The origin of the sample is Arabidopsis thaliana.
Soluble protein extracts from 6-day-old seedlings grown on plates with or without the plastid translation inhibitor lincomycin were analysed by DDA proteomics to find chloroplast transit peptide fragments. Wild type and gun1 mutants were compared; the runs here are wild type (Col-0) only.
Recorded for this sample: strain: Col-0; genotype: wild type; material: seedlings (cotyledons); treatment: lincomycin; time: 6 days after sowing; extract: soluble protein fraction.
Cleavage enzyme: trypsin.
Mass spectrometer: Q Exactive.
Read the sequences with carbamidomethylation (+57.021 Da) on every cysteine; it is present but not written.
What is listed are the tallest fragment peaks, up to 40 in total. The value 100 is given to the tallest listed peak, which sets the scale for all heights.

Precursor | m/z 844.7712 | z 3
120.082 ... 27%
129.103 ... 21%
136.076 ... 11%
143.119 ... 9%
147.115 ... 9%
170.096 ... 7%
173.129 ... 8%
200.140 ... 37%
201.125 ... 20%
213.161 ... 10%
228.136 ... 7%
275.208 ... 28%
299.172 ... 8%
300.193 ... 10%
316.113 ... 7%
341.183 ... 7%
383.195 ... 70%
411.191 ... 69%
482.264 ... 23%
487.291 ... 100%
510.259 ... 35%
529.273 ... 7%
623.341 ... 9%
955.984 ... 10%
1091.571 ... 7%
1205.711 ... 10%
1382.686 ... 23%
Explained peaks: 147.115 y1 +K; 275.208 y2 +K; 487.291 y4 +PD; 1091.571 y9; 1382.686 y11 +YQ; 411.191 b4; 510.259 b5 +V; 623.341 b6 +L; 129.103 y1-H2O; 383.195 a4; 482.264 a5; 213.161 int(LV); 316.113 int(ADE); 341.183 int(PDK); 136.076 imm(Y)
Leading candidate: (pyro)-QEGLVLLADEVYQENVYVPDKK, probable, 90%
PTMs: cyclisation to pyroglutamate on the N-terminus
Molecular formula: C115H178N26O38
Monoisotopic mass: 2531.2795 Da
Cleavages seen: 8 of 21
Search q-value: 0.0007
Neutral mass: 2531.292 Da